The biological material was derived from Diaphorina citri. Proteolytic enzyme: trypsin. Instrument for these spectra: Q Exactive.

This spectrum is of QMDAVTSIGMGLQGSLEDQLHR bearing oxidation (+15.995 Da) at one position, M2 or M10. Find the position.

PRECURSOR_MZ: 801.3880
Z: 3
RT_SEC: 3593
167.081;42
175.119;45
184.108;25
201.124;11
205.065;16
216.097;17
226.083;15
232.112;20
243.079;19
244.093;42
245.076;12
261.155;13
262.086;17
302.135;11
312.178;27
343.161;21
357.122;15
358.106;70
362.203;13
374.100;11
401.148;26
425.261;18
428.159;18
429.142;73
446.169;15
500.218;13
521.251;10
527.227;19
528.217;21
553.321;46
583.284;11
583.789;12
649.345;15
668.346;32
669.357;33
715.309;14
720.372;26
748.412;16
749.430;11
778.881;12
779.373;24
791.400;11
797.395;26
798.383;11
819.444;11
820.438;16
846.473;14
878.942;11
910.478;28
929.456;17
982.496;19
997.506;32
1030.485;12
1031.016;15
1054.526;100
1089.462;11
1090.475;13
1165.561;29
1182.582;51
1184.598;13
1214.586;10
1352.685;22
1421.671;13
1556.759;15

Evidence: b4 at 446.169, y17 2+ at 929.456 and y14 at 1556.759. Fits M10. Does not fit M2. Modified at M10: QMDAVTSIGM[+15.9949]GLQGSLEDQLHR.

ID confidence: very high
Fragment ions: 175.119 y1; 201.124 int(VT); 205.065 int(GM[+15.9949]); 216.097 int(DQ-CO); 232.112 a2; 243.079 b2-NH3; 244.093 int(DQ); 245.076 int(ED); 262.086 int(GM[+15.9949]G); 312.178 y2; 357.122 b3-H2O; 358.106 b3-NH3; 425.261 y3; 428.159 b4-H2O; 429.142 b4-NH3; 446.169 b4; 527.227 b5-H2O; 528.217 b5-NH3; 553.321 y4; 583.284 y10-NH3 2+; 583.789 y10-NH3 2+ 13C; 668.346 y5; 715.309 b7-H2O; 778.881 y14 2+; 779.373 y6-H2O; 797.395 y6; 878.942 y16 2+; 910.478 y7; 929.456 y17 2+; 997.506 y8; 1054.526 y9; 1089.462 b11-H2O; 1165.561 y10-NH3; 1182.582 y10; 1352.685 y12; 1556.759 y14